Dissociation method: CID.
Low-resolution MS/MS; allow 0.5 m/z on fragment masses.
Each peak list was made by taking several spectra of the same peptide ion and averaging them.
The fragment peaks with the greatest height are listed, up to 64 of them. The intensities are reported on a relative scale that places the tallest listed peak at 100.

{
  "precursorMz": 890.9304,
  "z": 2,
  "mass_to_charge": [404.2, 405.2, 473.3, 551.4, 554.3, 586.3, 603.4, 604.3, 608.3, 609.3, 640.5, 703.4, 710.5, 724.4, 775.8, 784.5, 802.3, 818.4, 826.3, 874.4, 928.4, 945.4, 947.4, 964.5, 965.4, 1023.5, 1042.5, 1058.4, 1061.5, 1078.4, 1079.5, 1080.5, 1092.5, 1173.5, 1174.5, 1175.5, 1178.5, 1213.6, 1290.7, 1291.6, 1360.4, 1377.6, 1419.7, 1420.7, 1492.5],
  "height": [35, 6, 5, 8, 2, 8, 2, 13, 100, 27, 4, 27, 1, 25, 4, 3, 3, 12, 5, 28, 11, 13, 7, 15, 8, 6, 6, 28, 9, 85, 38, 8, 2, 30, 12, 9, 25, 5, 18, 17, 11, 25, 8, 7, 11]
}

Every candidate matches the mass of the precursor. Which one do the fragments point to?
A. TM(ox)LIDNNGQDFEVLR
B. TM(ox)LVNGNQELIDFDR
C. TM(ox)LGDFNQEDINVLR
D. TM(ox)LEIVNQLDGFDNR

Option D. Matches among the b and y ions: 3 for A, 4 for B, 2 for C and 15 for D.

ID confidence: almost certain
Peaks accounted for: 404.2 y(3) | 405.2 y(3) iso1 | 473.3 b(4)-18 | 551.4 y(4) | 586.3 b(5)-18 | 604.3 b(5) | 608.3 y(5) | 609.3 y(5) iso1 | 703.4 b(6) | 818.4 y(7)-18 | 928.4 b(8)-17 | 945.4 b(8) | 947.4 y(8)-17 | 964.5 y(8) | 965.4 y(8) iso1 | 1058.4 b(9) | 1061.5 y(9)-17 | 1078.4 y(9) | 1079.5 y(9) iso1 | 1173.5 b(10) | 1174.5 b(10) iso1 | 1213.6 b(11)-17 | 1290.7 y(11) | 1291.6 y(11) iso1 | 1377.6 b(12) | 1419.7 y(12) | 1420.7 y(12) iso1 | 1492.5 b(13)